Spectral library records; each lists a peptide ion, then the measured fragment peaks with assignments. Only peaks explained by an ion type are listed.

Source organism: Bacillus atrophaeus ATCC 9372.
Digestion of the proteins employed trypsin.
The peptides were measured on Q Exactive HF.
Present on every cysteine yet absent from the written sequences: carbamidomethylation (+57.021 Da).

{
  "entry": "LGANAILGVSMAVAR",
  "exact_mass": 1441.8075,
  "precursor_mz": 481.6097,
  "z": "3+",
  "mass_to_charge": [104.053,129.102,143.118,157.096,158.093,171.113,175.119,186.087,191.084,219.080,229.130,242.149,243.108,246.155,257.123,290.116,299.171,314.144,328.198,339.165,345.224,356.193,399.233,410.203,416.261,427.228,452.251,512.319,523.286,540.311,547.301,616.323,634.332,692.405,693.394,710.410,733.400,772.412,790.423,878.517,885.494,903.510],
  "relInt": [114,132,56,30,51,117,200,44,147,84,83,38,32,111,28,77,81,127,48,38,259,62,100,150,766,246,42,80,148,188,423,44,999,44,75,82,95,44,471,32,35,187],
  "ion": ["Imm-M","int. GV-28","a(2)","int. GV","y(1)-17","b(2)","y(1)","int. AN","int. SM-28","int. SM","y(2)-17","b(3)","int. GAN","y(2)","int. ANA","int. SMA","int. NAI","int. GANA","y(3)-17","b(4)-17","y(3)","b(4)","y(4)-17","b(5)-17","y(4)","b(5)","y(9)^2+","a(6)","b(6)-17","b(6)","y(5)","y(6)-18","y(6)","b(8)-18","b(8)-17","b(8)","y(7)","y(8)-18","y(8)","b(10)-18","y(9)-18","y(9)"]
}
Estimated probability: 0.99

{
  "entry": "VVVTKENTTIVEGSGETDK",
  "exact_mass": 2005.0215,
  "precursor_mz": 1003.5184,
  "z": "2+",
  "mass_to_charge": [199.144,230.150,363.187,399.262,527.353,675.288,693.303,822.344,854.911,904.437,921.408,1135.538,1350.629,1479.658,1607.767],
  "relInt": [785,501,352,446,349,345,978,726,508,419,999,379,430,940,462],
  "ion": ["b(2)","int. TK","y(3)","b(4)","b(5)","y(7)-18","y(7)","y(8)","y(16)^2+","y(17)^2+","y(9)","y(11)","y(13)","y(14)","y(15)"]
}
Estimated probability: 0.99